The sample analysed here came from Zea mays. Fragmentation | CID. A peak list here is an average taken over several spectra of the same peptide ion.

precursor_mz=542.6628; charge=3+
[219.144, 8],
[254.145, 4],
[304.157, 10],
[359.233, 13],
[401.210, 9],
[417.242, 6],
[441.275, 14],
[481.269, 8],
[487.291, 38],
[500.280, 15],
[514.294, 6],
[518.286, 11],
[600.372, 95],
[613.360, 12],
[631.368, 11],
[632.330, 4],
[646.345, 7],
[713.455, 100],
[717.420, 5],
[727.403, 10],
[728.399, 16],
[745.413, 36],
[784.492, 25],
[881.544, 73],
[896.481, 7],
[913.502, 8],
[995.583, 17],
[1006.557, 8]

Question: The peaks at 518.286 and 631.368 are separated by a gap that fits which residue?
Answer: Spacing 113.082 -> leucine or isoleucine (L/I), residue mass 113.084.

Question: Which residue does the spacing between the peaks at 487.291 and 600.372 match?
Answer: Gap: 113.081 | Match: leucine or isoleucine (L/I) | Residue mass: 113.084

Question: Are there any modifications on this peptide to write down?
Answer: No, none to report.

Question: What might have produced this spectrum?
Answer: VFGLTINPAILQAIR
Estimated confidence: 0.99

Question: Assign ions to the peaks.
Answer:
  219.144 a2
  304.157 b3
  359.233 y3
  417.242 b4
  441.275 y8 2+
  487.291 y4
  500.280 b5-H2O
  518.286 b5
  600.372 y5
  613.360 b6-H2O
  631.368 b6
  713.455 y6
  717.420 a7
  727.403 b7-H2O
  745.413 b7
  784.492 y7
  881.544 y8
  896.481 b9-NH3
  913.502 b9
  995.583 y9

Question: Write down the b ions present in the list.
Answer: b3, b4, b5, b6, b7 and b9.

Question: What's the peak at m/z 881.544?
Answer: The peak at m/z 881.544 comes from y8, that is, the last 8 residues (PAILQAIR), charge 1+.

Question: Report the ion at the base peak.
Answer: The ion at m/z 713.455 is y6, corresponding to the last 6 residues (ILQAIR), charge 1+.

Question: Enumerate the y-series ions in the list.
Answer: y3, y4, y5, y6, y7, y8 and y9.